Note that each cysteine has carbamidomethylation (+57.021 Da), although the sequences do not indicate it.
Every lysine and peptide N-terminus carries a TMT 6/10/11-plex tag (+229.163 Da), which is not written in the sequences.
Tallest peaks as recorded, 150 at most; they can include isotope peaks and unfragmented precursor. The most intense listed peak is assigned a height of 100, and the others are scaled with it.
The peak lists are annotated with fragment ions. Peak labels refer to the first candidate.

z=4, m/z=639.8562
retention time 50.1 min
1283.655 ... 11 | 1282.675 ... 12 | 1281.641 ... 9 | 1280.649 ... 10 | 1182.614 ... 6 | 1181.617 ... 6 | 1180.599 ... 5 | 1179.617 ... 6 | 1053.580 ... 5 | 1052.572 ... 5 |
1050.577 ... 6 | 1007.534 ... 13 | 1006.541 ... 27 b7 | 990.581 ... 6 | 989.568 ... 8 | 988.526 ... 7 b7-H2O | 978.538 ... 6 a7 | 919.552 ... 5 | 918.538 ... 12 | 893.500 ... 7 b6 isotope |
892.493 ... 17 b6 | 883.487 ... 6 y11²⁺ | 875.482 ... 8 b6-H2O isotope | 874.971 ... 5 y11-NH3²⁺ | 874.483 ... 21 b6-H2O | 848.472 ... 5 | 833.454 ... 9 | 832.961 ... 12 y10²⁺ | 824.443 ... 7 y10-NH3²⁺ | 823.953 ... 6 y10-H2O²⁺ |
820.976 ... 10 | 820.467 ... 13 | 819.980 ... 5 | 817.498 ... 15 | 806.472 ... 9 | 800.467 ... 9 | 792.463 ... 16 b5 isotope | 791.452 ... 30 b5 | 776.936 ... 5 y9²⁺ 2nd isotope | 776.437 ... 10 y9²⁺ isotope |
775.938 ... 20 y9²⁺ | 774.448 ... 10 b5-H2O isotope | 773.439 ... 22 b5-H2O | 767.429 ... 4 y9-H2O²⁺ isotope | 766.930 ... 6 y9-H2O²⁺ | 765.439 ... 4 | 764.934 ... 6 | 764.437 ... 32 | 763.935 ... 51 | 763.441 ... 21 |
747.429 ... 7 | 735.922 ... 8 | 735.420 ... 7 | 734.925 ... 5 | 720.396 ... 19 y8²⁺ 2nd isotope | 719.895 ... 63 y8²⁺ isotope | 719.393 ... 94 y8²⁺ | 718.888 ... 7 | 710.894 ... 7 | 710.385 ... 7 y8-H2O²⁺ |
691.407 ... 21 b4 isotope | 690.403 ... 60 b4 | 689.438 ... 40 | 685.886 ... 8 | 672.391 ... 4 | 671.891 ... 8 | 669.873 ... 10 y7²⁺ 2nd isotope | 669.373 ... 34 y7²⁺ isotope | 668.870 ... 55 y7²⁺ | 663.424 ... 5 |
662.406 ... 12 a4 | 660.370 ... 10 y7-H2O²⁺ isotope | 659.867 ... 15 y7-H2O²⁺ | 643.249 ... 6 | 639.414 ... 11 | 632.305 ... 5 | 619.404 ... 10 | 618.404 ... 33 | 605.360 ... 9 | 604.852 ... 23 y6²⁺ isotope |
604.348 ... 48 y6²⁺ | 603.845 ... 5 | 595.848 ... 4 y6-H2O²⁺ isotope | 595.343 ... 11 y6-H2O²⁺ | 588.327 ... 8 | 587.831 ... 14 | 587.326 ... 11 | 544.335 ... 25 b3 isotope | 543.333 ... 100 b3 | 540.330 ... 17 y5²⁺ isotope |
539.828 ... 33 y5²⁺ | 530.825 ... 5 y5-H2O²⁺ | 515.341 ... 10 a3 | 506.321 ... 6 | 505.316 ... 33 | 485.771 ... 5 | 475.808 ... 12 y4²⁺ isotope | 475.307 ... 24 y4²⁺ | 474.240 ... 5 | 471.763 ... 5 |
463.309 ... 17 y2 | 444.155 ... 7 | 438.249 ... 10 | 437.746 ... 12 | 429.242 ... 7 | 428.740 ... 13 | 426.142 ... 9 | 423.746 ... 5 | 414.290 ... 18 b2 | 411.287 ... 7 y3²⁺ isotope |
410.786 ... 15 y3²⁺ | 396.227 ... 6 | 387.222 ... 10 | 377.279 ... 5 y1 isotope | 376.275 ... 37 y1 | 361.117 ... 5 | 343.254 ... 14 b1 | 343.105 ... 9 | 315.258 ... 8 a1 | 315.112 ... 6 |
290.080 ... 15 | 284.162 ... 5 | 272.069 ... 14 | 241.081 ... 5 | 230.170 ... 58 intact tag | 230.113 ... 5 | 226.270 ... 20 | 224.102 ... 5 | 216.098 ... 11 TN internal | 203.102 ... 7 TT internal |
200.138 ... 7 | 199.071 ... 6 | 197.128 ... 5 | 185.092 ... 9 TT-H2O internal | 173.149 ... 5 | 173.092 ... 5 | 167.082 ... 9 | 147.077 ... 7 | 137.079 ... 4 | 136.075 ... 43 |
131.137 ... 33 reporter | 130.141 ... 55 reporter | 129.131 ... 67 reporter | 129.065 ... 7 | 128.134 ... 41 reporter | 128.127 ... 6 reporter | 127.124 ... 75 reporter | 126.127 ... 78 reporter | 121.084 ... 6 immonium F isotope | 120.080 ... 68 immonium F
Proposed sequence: IAEFTTNLTEEEEKSK
Assignment confidence: 99%
Other contenders: -
Chemical formula: C104[13C]12H189N22[15N]3O38
Bonds covered: 15 of 15
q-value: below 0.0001
Neutral mass: 2555.396 Da
Residues whose order the peaks leave open: none

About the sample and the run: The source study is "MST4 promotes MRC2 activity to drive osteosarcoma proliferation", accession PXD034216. The sample was prepared from Homo sapiens. Conditions of this sample: strain: SaOS-2; material: osteosarcoma cells; tmt mix: MST4 overexpression and empty vector control, three replicates each. The sample was digested using trypsin. Spectra were acquired by HCD fragmentation; the instrument was Orbitrap Fusion.